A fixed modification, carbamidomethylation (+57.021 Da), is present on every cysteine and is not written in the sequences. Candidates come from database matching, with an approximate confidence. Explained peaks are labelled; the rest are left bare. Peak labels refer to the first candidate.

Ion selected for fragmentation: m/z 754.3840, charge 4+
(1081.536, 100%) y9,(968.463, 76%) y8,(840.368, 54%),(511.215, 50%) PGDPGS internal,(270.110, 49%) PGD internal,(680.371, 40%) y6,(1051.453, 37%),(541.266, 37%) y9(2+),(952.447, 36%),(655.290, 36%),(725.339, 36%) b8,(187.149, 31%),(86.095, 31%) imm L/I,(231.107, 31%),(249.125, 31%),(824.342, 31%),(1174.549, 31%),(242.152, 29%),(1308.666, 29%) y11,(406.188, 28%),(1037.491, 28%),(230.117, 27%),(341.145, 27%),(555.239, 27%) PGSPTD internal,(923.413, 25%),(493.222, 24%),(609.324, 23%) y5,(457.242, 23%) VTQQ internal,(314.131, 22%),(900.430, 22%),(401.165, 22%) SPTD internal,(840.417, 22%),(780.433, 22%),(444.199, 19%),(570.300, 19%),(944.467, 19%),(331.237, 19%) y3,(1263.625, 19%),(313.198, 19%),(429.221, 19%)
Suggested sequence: TLPGDPGSPTDVQLVTQQVIQCAYDIAK, probability 90%
Monoisotopic mass: 3013.5067 Da; Precursor mass error: +0.1 ppm; Backbone bonds with an ion: 7 of 27; Source protein: ARF GTPase-activating protein GIT2 (GIT2, Q14161); Protein positions: 717-744; Residues the ladder does not order: T1-S8, P9-Q17, Q18-V19, Q21-C22, Y24-D25, I26-K28

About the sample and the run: The sample under study is from Homo sapiens. Shotgun proteome profiling of a human induced pluripotent stem cell line using a long monolithic silica C18 column without prefractionation. Replicate injections were measured to build a protein database; no experimental comparison is designed. Experimental condition: material: induced pluripotent stem cells; strain: 32R1-P32. Proteolytic enzyme: trypsin. For these measurements the instrument was TripleTOF 5600.